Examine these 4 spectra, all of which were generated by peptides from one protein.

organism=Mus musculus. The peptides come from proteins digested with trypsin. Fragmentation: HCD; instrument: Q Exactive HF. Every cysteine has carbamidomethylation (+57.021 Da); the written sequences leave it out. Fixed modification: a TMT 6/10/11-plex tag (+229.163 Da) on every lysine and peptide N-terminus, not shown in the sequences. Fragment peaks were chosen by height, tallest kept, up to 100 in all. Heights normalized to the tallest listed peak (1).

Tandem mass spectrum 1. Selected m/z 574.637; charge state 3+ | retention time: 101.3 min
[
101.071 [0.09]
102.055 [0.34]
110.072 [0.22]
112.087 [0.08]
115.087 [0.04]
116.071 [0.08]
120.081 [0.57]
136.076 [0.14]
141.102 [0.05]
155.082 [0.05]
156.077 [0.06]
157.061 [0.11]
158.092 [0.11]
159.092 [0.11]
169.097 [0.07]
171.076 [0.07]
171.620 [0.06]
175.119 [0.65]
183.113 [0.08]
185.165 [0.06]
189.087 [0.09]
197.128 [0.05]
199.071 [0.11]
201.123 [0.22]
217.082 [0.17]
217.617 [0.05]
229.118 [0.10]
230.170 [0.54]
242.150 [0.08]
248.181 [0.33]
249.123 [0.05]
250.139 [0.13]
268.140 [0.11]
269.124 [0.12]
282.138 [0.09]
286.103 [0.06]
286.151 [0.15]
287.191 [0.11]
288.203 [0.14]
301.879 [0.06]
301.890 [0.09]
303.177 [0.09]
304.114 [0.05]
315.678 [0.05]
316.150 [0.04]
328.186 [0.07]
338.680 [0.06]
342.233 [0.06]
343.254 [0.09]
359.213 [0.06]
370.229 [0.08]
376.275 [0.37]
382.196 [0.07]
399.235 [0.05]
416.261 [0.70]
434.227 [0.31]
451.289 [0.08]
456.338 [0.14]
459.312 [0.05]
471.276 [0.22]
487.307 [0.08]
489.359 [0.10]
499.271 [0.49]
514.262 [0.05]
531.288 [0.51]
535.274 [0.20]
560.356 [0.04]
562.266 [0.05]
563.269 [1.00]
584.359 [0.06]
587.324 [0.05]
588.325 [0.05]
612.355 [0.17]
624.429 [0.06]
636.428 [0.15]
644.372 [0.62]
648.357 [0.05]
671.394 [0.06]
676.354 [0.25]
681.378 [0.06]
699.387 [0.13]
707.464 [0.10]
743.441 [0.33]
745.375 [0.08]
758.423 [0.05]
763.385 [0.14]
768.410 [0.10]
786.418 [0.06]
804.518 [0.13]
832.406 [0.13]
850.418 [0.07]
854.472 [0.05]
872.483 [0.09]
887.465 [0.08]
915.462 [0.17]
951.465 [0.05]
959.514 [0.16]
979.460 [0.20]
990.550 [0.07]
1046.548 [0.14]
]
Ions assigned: 175.119 -> y1 | 303.177 -> y2 | 416.261 -> y3 | 531.288 -> y4 | 644.372 -> y5 | 743.441 -> y6 | 872.483 -> y7 | 959.514 -> y8 | 1046.548 -> y9 | 287.191 -> b1 | 434.227 -> b2 | 563.269 -> b3 | 676.354 -> b4 | 763.385 -> b5 | 850.418 -> b6 | 979.460 -> b7 | 158.092 -> y1-NH3 | 286.151 -> y2-NH3 | 399.235 -> y3-NH3 | 514.262 -> y4-NH3 | 854.472 -> y7-H2O | 370.229 -> b2-CH4SO | 499.271 -> b3-CH4SO | 612.355 -> b4-CH4SO | 699.387 -> b5-CH4SO | 745.375 -> b5-H2O | 786.418 -> b6-CH4SO | 832.406 -> b6-H2O | 915.462 -> b7-CH4SO | 535.274 -> a3 | 648.357 -> a4 | 951.465 -> a7 | 183.113 -> internal-LS-H2O | 189.087 -> internal-SE-CO | 199.071 -> internal-SE-H2O | 201.123 -> internal-LS | 217.082 -> internal-SE | 229.118 -> internal-EV | 242.150 -> internal-IQ | 286.103 -> internal-SSE-H2O | 304.114 -> internal-SSE | 316.150 -> internal-SEV | 328.186 -> internal-VLD | 101.071 -> imm(Q) | 102.055 -> imm(E) | 112.087 -> imm(R-NH3) | 230.170 -> tag ion
Assignment: GM(ox)ELSSEVLDIQR (confidence 99%)

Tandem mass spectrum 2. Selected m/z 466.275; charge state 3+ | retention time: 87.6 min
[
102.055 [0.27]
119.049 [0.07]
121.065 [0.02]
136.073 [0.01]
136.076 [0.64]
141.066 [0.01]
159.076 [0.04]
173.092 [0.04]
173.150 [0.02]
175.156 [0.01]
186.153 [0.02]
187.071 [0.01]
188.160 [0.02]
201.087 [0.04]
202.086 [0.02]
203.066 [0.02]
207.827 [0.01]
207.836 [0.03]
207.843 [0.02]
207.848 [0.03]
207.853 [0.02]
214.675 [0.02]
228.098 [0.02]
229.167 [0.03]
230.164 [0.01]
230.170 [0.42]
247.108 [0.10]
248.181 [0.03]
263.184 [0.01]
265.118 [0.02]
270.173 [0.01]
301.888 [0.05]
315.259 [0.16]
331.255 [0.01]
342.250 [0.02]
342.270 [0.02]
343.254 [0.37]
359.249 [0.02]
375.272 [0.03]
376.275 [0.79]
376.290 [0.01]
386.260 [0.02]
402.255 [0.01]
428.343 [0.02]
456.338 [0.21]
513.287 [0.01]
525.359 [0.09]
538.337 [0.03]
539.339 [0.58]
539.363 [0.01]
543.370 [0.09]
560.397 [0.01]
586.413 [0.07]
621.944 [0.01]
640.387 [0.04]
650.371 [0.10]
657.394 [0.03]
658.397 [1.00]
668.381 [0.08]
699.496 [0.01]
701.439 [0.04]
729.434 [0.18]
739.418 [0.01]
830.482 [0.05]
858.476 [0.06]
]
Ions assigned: 376.275 -> y1 | 539.339 -> y2 | 270.173 -> y2++ | 668.381 -> y3 | 739.418 -> y4 | 343.254 -> b1 | 456.338 -> b2 | 543.370 -> b3 | 658.397 -> b4 | 729.434 -> b5 | 858.476 -> b6 | 359.249 -> y1-NH3 | 650.371 -> y3-H2O | 525.359 -> b3-H2O | 640.387 -> b4-H2O | 315.259 -> a1 | 428.343 -> a2 | 701.439 -> a5 | 830.482 -> a6 | 159.076 -> internal-DA-CO | 173.092 -> internal-AE-CO | 187.071 -> internal-DA | 201.087 -> internal-AE | 203.066 -> internal-SD | 102.055 -> imm(E) | 136.076 -> imm(Y) | 230.170 -> tag ion
Assignment: IISDAEYK (confidence 99%)

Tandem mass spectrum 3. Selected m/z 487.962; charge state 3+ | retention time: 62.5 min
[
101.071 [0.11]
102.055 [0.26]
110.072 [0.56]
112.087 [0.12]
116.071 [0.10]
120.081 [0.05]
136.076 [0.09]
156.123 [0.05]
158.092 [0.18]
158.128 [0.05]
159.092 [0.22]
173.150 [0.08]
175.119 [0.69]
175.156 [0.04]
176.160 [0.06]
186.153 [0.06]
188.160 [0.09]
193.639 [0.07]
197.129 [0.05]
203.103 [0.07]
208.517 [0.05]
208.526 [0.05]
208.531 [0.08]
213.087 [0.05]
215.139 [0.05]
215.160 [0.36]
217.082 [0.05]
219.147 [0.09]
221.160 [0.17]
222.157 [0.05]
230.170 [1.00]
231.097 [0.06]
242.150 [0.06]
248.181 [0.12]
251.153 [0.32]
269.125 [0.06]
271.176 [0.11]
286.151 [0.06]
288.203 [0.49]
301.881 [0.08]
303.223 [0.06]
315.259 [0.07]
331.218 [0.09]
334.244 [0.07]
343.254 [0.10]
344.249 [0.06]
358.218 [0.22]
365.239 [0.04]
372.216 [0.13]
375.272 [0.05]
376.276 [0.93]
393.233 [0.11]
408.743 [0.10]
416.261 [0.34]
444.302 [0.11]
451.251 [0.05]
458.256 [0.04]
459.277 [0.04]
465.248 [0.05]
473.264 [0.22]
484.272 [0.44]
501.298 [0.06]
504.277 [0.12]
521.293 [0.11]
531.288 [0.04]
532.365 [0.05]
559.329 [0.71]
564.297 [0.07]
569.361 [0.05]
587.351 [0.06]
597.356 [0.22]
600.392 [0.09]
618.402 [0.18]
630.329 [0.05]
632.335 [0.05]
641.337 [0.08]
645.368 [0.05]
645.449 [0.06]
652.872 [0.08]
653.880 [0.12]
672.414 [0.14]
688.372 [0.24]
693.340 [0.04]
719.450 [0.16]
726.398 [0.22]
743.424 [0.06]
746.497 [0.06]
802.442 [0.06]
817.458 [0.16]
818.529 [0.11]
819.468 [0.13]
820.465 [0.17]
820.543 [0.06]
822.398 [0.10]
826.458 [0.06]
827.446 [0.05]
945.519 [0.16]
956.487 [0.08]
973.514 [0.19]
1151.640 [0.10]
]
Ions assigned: 376.276 -> y1 | 618.402 -> y3 | 719.450 -> y4 | 193.639 -> b1++ | 501.298 -> b2 | 251.153 -> b2++ | 743.424 -> b4 | 372.216 -> b4++ | 973.514 -> b6 | 600.392 -> y3-H2O | 484.272 -> b2-NH3 | 242.150 -> b2-H2O++ | 597.356 -> b3-NH3 | 726.398 -> b4-NH3 | 826.458 -> b5-H2O | 827.446 -> b5-NH3 | 956.487 -> b6-NH3 | 945.519 -> a6 | 102.055 -> imm(E) | 112.087 -> imm(R-NH3) | 230.170 -> tag ion
Assignment: RDLETEIK (confidence 99%)

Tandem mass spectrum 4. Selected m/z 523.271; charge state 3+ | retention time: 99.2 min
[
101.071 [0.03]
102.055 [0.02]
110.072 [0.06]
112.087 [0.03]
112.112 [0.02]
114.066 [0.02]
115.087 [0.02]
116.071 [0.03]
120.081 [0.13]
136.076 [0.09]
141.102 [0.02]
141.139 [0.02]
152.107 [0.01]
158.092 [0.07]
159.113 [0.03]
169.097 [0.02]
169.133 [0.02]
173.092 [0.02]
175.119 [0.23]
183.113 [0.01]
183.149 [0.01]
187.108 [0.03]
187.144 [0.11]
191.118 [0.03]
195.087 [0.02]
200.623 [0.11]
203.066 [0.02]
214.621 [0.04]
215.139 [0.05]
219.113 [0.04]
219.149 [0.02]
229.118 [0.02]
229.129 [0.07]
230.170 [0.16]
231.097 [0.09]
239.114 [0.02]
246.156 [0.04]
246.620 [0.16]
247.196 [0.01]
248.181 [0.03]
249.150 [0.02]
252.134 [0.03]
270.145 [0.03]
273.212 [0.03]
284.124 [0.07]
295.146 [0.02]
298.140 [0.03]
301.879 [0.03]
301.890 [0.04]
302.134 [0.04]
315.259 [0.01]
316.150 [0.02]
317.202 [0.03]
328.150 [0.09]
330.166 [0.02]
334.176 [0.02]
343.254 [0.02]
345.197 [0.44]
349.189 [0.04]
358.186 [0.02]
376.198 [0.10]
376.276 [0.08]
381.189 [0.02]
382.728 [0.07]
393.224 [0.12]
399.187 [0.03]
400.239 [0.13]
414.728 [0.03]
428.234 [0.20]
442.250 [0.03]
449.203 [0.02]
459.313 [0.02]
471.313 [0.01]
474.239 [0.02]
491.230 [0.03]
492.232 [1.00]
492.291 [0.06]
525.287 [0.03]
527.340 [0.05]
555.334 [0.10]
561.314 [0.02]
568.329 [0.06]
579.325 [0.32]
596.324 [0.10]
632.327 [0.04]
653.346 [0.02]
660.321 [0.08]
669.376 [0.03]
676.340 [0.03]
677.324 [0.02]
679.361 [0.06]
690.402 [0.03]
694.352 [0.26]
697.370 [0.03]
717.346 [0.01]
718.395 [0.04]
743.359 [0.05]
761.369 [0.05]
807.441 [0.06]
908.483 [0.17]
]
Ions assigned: 175.119 -> y1 | 246.156 -> y2 | 393.224 -> y3 | 492.291 -> y4 | 579.325 -> y5 | 694.352 -> y6 | 807.441 -> y7 | 908.483 -> y8 | 345.197 -> b1 | 492.232 -> b2 | 660.321 -> b4 | 761.369 -> b5 | 158.092 -> y1-NH3 | 229.129 -> y2-NH3 | 376.198 -> y3-NH3 | 561.314 -> y5-H2O | 676.340 -> y6-H2O | 677.324 -> y6-NH3 | 428.234 -> b2-CH4SO | 525.287 -> b3-CH4SO | 596.324 -> b4-CH4SO | 697.370 -> b5-CH4SO | 743.359 -> b5-H2O | 317.202 -> a1 | 632.327 -> a4 | 141.102 -> internal-PA-CO | 159.113 -> internal-SV-CO | 169.097 -> internal-PA | 173.092 -> internal-AT | 187.108 -> internal-SV | 187.144 -> internal-TI-CO | 191.118 -> internal-FA-CO | 203.066 -> internal-DS | 215.139 -> internal-TI | 219.113 -> internal-FA | 229.118 -> internal-ID | 252.134 -> internal-PAT-H2O | 270.145 -> internal-PAT | 284.124 -> internal-DSV-H2O | 298.140 -> internal-IDS-H2O | 302.134 -> internal-DSV | 316.150 -> internal-IDS | 330.166 -> internal-TID | 334.176 -> internal-SVF | 449.203 -> internal-DSVF | 112.087 -> imm(R-NH3) | 120.081 -> imm(F) | 230.170 -> tag ion
Assignment: DM(ox)PATIDSVFAR (confidence 99%)

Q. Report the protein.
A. Nebulette (Nebl, Q0II04).

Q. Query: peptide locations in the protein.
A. DMPATIDSVFAR (104-115), IISDAEYK (191-198), GMELSSEVLDIQR (389-401), RDLETEIK (416-423).

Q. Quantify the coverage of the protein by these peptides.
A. Covered residues: 41/452 (9%).